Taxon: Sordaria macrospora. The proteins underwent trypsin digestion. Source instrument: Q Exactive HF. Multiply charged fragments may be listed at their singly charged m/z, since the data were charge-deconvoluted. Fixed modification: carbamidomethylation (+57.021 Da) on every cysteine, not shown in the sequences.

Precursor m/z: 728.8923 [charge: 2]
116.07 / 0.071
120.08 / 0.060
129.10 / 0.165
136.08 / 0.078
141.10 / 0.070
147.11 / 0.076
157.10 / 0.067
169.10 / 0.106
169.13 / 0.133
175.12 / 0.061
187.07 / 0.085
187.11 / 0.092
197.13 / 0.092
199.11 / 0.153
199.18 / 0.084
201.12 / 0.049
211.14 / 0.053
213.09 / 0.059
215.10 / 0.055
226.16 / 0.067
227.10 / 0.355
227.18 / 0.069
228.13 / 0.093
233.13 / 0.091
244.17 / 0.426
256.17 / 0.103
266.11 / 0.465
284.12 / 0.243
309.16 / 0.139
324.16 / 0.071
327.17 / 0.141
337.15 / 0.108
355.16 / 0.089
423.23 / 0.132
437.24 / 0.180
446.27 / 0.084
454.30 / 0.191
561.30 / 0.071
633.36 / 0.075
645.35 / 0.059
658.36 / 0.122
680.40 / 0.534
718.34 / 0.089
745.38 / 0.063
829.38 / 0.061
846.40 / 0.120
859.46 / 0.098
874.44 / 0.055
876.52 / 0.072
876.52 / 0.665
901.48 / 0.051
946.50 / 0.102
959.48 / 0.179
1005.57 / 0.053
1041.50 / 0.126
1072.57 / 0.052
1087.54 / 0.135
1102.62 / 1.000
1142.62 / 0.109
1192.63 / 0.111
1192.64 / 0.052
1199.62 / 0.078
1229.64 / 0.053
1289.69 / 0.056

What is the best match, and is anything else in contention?
EGPAPEPVPEPIPK
Est. probability: 90%
Runners-up: none found

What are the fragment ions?
129.10: y1-H2O; 147.11: y1; 187.07: b2; 226.16: y2-H2O; 244.17: y2; 266.11: b3-H2O; 284.12: b3; 324.16: internal PEP; 327.17: a4; 337.15: b4-H2O; 355.16: b4; 423.23: internal PEPV; 437.24: internal PEPI; 454.30: y4; 633.36: internal PVPEPI; 680.40: y6; 874.44: b9; 876.52: y8; 1005.57: y9; 1102.62: y10

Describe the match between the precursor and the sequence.
That is an error of +6.2 ppm, since the calculated m/z is 728.8877.

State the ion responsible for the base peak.
What appears at m/z 1102.62 is y10, namely the last 10 residues (PEPVPEPIPK), charge 1+.

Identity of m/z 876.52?
At m/z 876.52: y8, corresponding to the last 8 residues (PVPEPIPK), charge 1+.

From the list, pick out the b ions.
b2, b3, b4 and b9.